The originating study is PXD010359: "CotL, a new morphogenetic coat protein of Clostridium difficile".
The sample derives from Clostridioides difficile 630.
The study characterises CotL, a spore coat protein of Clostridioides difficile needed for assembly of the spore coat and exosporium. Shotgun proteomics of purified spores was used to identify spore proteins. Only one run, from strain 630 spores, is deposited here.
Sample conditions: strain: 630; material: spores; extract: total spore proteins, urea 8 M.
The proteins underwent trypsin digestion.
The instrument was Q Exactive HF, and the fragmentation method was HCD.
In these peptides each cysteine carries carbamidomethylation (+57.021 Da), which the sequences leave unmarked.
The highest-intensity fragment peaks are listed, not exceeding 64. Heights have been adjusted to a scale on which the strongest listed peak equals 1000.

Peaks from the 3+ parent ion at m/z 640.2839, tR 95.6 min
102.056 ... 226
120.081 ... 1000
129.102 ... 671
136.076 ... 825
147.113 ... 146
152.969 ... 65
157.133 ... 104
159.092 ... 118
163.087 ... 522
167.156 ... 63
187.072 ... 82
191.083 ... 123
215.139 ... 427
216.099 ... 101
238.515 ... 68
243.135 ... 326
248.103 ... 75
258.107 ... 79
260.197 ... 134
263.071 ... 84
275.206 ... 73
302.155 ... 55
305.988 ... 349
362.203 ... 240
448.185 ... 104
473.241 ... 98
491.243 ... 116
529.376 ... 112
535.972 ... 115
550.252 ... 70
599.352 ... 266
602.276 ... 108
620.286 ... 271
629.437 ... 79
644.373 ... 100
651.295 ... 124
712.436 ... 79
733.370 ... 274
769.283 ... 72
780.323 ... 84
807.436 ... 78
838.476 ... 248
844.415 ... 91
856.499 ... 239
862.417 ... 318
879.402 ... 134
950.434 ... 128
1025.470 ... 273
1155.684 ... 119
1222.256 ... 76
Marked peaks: immonium E 102.056; immonium F 120.081; y1-H2O+ 129.102; immonium Y 136.076; y1+ 147.113; a1+ 163.087; GE internal 187.072; b1+ 191.083; EL-CO internal 215.139; SQ internal 216.099; EL internal 243.135; b2+ 248.103; GEA internal 258.107; M(+15.99)D internal 263.071; y3+ 362.203; b4+ 448.185; y4-H2O+ 473.241; y4+ 491.243; y5-H2O+ 602.276; y5+ 620.286; y6+ 733.370; y7-H2O+ 844.415; y7+ 862.417; y8+ 1025.470
ID: (+43.01)-FGEALM(+15.99)DAYELEESQK (confidence 85%)
Mods: carbamylation on the N-terminus and oxidation on M6; Molecular formula: C82H123N19O32S; Monoisotopic mass: 1917.8302 Da; Explained intensity: 68%; From protein: Spore coat protein, manganese catalase (cotD, Q181Y5); Residues: 173-188; Neutral mass: 1917.830 Da; Residues the ladder does not order: E3-A4, L5-A8, S14-Q15